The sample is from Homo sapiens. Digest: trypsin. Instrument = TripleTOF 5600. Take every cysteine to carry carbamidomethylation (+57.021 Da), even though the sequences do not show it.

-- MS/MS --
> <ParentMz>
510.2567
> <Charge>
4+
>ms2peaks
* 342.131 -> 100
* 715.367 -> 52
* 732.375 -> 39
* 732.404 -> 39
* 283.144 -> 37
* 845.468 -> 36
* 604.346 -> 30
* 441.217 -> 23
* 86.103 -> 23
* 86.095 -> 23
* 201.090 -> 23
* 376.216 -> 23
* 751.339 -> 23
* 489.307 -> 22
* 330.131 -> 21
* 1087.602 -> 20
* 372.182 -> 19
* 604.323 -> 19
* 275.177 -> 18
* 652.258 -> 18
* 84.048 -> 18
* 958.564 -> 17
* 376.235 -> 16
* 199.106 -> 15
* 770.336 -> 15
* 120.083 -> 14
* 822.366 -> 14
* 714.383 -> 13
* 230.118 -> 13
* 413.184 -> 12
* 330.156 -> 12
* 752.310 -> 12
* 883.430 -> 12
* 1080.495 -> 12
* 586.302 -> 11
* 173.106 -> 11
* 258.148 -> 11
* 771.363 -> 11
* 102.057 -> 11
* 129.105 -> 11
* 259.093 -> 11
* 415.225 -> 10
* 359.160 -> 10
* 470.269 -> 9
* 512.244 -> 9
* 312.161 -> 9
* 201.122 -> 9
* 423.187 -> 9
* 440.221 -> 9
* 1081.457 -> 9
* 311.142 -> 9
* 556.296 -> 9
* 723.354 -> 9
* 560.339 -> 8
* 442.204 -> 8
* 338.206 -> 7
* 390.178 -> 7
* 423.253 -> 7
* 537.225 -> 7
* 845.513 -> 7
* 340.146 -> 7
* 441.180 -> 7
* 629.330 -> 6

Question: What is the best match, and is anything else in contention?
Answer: FYPEDVAEELIQDITQK [near certain]

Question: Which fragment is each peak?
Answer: 342.131: PED internal, 715.367: y6-NH3, 732.375: y6, 283.144: a2, 845.468: y7, 86.095: immonium L/I, 376.216: y3, 751.339: b6, 489.307: y4, 330.131: AEE internal, 1087.602: y9, 604.323: y5, 652.258: b5, 958.564: y8, 120.083: immonium F, 822.366: b7, 714.383: y6-H2O, 258.148: y2-NH3, 311.142: b2, 390.178: b3-H2O, 537.225: b4

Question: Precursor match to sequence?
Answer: A theoretical m/z of 510.2558 puts the error at +1.7 ppm.

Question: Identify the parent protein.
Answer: Ezrin (EZR, P15311), residues 84 to 100.